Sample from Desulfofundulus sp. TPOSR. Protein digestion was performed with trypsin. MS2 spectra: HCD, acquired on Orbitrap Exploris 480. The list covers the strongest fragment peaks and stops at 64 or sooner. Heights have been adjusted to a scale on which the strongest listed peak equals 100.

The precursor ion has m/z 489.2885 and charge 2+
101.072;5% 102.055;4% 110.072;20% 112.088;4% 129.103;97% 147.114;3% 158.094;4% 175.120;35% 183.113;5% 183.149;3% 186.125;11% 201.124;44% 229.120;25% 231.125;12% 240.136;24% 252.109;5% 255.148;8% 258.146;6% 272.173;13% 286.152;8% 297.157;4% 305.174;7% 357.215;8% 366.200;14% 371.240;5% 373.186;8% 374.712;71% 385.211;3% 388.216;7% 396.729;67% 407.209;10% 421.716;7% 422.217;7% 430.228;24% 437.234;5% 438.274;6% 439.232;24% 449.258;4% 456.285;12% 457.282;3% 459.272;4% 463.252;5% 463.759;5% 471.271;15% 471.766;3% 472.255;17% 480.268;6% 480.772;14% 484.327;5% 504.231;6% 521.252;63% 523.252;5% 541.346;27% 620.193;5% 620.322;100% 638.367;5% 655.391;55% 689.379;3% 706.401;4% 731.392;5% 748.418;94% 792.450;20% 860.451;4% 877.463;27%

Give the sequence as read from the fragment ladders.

A neutral mass of 976.562 Da follows from the precursor at m/z 489.2885 with charge 2+.

y series, read from the C-terminus, starting from water plus a proton (19.018):
y1 175.120: +156.102 = R
y2 272.173: +97.053 = P
y3 371.240: +99.067 = V
y4 484.327: +113.087 = L/I
y5 541.346: +57.019 = G
y6 655.391: +114.045 = N
y7 792.450: +137.059 = H
Whole peptide (MH+) minus the last y ion: 185.12 = maybe G + K; order not shown

Here is the b series, read from the N-terminus and starting from a proton (1.007):
b2 186.125: +185.118 = maybe G + K; order not shown
b(n) 706.401: +520.276 = a stretch of undetermined residues
MH+ minus water minus the last b ion: 253.16 = maybe P + R; order not shown

Reading, N- to C-terminus: {185.118}HNGLVPR (unresolved stretches are given as masses). L is written for L/I.

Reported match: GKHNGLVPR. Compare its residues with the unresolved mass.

Gap 185.118 -> GK (185.116)
Total: 976.557 Da calculated, 976.562 Da from the precursor.

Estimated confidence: firm, 99%
Annotated peaks:
175.120: y1
272.173: y2
371.240: y3
484.327: y4
541.346: y5
655.391: y6
792.450: y7
396.729: y7^2
186.125: b2
706.401: b7
158.094: y1-NH3
255.148: y2-NH3
638.367: y6-NH3
388.216: y7-NH3^2
305.174: b3-H2O
689.379: b7-NH3
480.772: precursor-NH3^2
422.217: int HNGL
110.072: immonium H
112.088: immonium R-NH3